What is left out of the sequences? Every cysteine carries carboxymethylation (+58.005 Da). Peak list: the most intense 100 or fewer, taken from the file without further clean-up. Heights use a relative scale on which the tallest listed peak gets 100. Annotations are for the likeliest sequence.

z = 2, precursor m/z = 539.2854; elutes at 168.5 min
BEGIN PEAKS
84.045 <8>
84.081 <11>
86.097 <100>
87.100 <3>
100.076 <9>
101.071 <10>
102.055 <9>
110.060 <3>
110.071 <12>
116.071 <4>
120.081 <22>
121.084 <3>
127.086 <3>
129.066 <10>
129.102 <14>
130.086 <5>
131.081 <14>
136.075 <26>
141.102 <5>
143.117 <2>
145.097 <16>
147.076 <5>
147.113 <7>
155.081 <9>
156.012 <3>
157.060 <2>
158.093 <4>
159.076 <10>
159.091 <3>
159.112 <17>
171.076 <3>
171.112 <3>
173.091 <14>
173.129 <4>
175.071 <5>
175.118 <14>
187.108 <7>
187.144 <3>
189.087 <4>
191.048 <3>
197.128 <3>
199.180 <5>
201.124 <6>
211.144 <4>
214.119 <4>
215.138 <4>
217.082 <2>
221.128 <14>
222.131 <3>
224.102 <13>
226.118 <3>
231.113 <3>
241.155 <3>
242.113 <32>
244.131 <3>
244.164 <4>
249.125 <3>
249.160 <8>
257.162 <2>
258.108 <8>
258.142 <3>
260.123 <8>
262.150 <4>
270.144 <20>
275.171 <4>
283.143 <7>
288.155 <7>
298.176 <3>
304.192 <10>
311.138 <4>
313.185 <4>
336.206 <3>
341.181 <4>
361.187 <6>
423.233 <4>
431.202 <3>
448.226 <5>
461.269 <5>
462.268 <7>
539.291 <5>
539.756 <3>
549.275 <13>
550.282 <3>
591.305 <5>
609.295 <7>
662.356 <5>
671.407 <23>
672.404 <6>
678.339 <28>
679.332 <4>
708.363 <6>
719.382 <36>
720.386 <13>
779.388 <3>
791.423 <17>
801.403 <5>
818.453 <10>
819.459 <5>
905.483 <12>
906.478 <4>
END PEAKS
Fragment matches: 175.118 (y1 +R) | 262.150 (y2 +S) | 448.226 (y3 +W) | 549.275 (y4 +T) | 662.356 (y5 +L) | 719.382 (y6 +G) | 818.453 (y7 +V) | 905.483 (y8 +S) | 173.091 (b2 +AT) | 260.123 (b3 +S) | 158.093 (y1-NH3) | 431.202 (y3-NH3) | 155.081 (b2-H2O) | 242.113 (b3-H2O) | 341.181 (b4-H2O) | 145.097 (a2) | 270.144 (internal TSV-H2O) | 288.155 (internal TSV) | 86.097 (immonium L/I) | 159.091 (immonium W) | 87.100 (immonium L/I M+1) | 550.282 (y4 M+1) | 720.386 (y6 M+1) | 819.459 (y7 M+1)
Matches: {"ATSVGLTWSR": 0.90}
Mods: none
Mass error: -4.8 ppm
Matched intensity: 40%
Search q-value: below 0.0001
Protein: Contactin-1 (CNTN1, U3BT82)
Residues: 617-626
Species: Callithrix jacchus

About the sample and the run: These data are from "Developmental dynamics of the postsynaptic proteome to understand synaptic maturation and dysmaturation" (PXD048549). Organisms in this study: Callithrix jacchus and Mus musculus. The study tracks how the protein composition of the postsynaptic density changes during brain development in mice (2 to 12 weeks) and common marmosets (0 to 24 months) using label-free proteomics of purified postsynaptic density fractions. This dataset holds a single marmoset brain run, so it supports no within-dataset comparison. Conditions of this sample: health: normal; time: adult; extract: postsynaptic density fraction. Enzyme used for proteolysis: trypsin. Instrument and fragmentation method: Q Exactive HF-X, HCD.